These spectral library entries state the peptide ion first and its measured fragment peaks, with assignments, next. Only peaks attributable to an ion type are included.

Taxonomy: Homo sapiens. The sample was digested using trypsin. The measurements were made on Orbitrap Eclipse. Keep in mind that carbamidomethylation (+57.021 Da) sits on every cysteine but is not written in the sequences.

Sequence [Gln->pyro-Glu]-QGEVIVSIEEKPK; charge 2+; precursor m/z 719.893
- 129.102, 91 "y1-H2O"
- 201.124, 75 "internal SI"
- 213.161, 51 "internal VI"
- 244.167, 161 "y2"
- 259.093, 49 "internal EE"
- 298.104, 157 "b3"
- 369.179, 446 "a4"
- 372.264, 96 "y3"
- 397.174, 807 "b4"
- 482.263, 260 "a5"
- 501.303, 89 "y4"
- 510.259, 438 "b5"
- 521.813, 130 "y9^2"
- 609.325, 76 "b6"
- 630.350, 120 "y5"
- 743.436, 110 "y6"
- 830.467, 999 "y7"
- 929.535, 881 "y8"
- 1042.619, 349 "y9"
Conf.: very high

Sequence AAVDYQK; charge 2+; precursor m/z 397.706
- 72.081, 213 "imm(V)"
- 84.080, 184 "imm(K-NH3)"
- 101.071, 149 "imm(Q)"
- 115.086, 627 "a2"
- 129.102, 999 "y1-H2O"
- 130.086, 113 "y1-NH3"
- 136.075, 750 "imm(Y)"
- 143.081, 532 "b2"
- 147.112, 276 "y1"
- 257.161, 262 "y2-H2O"
- 258.145, 347 "y2-NH3"
- 275.171, 310 "y2"
- 286.141, 92 "internal AVD"
- 438.234, 358 "y3"
- 553.262, 689 "y4"
- 652.332, 623 "y5"
- 723.366, 240 "y6"
Conf.: very high

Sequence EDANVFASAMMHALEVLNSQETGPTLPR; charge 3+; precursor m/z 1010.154
- 120.080, 278 "imm(F)"
- 272.172, 697 "y2"
- 298.102, 195 "b3-H2O"
- 430.156, 423 "b4"
- 511.220, 315 "b5-H2O"
- 512.202, 254 "b5-NH3"
- 529.225, 399 "b5"
- 583.357, 447 "y5"
- 640.378, 592 "y6"
- 741.426, 614 "y7"
- 870.472, 540 "y8"
- 998.528, 362 "y9"
- 1085.562, 525 "y10"
- 1177.084, 335 "y22^2"
- 1199.611, 999 "y11"
- 1250.620, 967 "y23^2"
- 1312.682, 645 "y12"
- 1724.919, 242 "y16"
Conf.: very high